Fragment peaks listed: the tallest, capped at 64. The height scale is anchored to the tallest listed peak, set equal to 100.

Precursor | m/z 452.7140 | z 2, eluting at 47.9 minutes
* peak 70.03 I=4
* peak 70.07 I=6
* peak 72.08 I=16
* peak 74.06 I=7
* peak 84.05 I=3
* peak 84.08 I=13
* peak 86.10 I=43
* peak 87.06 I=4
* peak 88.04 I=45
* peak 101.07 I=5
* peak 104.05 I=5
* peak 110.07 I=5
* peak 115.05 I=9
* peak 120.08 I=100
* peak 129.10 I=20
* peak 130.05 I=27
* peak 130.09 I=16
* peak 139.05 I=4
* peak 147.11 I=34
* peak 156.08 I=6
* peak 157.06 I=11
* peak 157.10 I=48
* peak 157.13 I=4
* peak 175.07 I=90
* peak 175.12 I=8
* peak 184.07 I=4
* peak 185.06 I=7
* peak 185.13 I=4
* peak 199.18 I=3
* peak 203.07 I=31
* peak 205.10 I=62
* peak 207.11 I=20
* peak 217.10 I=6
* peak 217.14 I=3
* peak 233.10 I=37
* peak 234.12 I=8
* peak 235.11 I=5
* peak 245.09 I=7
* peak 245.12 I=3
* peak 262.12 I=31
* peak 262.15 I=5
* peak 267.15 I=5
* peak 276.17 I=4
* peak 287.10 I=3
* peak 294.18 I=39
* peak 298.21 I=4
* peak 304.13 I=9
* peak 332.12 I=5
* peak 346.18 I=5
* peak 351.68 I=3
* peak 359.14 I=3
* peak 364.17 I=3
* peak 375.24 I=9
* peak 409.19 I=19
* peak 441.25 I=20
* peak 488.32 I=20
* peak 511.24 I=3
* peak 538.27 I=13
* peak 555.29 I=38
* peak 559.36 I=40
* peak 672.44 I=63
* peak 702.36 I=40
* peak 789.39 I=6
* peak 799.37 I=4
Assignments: 147.11 = y1, 294.18 = y2, 441.25 = y3, 555.29 = y4, 702.36 = y5, 351.68 = y5++, 789.39 = y6, 203.07 = b2, 129.10 = y1-H2O, 130.09 = y1-NH3, 276.17 = y2-H2O, 538.27 = y4-NH3, 185.06 = b2-H2O, 332.12 = b3-H2O, 88.04 = a1, 175.07 = a2, 207.11 = int SF-CO, 217.10 = int SF-H2O, 234.12 = int FN-CO, 235.11 = int SF, 262.12 = int FN, 409.19 = int FNF, 84.08 = imm(K-NH3), 87.06 = imm(N), 120.08 = imm(F)
Best hit: DSFNFFK
Match confidence: 0.99
Chemical formula: C44H57N9O12; Share of listed intensity explained: 55%

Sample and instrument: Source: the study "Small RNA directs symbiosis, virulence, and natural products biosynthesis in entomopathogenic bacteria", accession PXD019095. The sample was prepared from Photorhabdus laumondii. Protease used: trypsin. The instrument in this experiment was Q Exactive.